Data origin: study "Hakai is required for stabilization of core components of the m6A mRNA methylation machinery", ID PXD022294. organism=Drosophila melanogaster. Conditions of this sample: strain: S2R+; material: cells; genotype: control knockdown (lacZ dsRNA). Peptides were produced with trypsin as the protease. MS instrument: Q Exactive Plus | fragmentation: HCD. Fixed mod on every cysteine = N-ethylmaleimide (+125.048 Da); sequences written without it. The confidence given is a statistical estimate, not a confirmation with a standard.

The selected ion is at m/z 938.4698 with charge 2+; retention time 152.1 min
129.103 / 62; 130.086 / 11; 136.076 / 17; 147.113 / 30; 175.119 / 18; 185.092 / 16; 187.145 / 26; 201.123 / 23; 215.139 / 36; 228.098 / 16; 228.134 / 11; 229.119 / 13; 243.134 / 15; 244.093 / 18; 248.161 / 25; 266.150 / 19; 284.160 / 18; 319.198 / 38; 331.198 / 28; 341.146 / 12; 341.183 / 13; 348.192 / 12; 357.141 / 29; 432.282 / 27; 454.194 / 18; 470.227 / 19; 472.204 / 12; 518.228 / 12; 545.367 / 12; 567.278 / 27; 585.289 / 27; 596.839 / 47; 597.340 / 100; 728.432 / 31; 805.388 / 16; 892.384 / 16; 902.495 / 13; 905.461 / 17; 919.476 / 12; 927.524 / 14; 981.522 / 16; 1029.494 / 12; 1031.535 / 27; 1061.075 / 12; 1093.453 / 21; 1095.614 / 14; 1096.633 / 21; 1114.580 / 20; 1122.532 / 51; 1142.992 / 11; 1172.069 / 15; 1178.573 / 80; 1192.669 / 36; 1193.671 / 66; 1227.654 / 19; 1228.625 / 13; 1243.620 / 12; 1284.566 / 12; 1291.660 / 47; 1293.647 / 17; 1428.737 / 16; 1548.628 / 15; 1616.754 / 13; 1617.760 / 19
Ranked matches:
- EVENLIM(ox)ENNELLATK	0.99
Modified residues: oxidation on M7
Mass error: -2.4 ppm
Cleavages seen: 11 of 15
Taxon: Drosophila melanogaster
Order taken from the database: E1-V2, E3-N4, N9-E11
Marked peaks:
| m/z | ion |
|---|---|
| 1178.57 | y10 |
| 129.10 | y1-H2O |
| 1291.66 | y11 |
| 319.20 | y3 |
| 147.11 | y1 |
| 585.29 | b5 |
| 432.28 | y4 |
| 1031.54 | y9 |
| 567.28 | b5-H2O |
| 248.16 | y2 |
| 201.12 | a2 |
| 1114.58 | y10-CH4SO |
| 1227.65 | y11-CH4SO |
| 454.19 | b4-H2O |
| 229.12 | b2 |
| 902.50 | y8 |
| 472.20 | b4 |
| 545.37 | y5 |
| 130.09 | y1-NH3 |